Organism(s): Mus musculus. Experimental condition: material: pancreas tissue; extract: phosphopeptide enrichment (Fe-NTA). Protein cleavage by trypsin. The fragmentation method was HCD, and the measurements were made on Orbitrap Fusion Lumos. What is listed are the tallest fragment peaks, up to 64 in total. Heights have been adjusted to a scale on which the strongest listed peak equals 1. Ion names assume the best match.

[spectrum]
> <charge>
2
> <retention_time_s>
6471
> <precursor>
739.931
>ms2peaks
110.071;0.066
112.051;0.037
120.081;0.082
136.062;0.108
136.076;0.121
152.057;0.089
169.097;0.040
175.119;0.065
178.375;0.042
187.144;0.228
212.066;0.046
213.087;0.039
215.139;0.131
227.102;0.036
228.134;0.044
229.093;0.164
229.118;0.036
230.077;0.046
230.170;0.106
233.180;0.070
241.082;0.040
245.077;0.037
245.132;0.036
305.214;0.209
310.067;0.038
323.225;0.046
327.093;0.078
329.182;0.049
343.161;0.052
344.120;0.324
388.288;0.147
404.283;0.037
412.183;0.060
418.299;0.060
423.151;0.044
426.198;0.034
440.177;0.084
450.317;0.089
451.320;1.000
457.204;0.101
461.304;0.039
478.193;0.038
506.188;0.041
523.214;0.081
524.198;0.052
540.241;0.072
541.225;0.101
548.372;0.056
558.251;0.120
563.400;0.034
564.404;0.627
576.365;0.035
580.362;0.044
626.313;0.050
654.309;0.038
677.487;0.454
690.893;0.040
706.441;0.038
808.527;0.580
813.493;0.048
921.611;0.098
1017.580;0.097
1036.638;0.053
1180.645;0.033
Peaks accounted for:
mz,ion
451.32,y1 +K(tmtpro)
564.40,y2 +I
677.49,y3 +L
808.53,y4 +M
921.61,y5 +I
1036.64,y6 +D
215.14,b2 +TL
329.18,b3 +N
558.25,b5 +ND
426.20,b4-NH3
540.24,b5-H2O
541.23,b5-NH3
654.31,b6-NH3
187.14,a2
228.13,int. LN
229.09,int. NN
229.12,int. DI
230.08,int. ND
245.13,int. IM
343.16,int. NDI
344.12,int. NND
457.20,int. LNND
305.21,cleaved tag
Matches:
1) TLNNDIMLIK(tmtpro) - fair
2) TLNNDIMLLK(tmtpro) - speculative
Observed mass: 1477.847 Da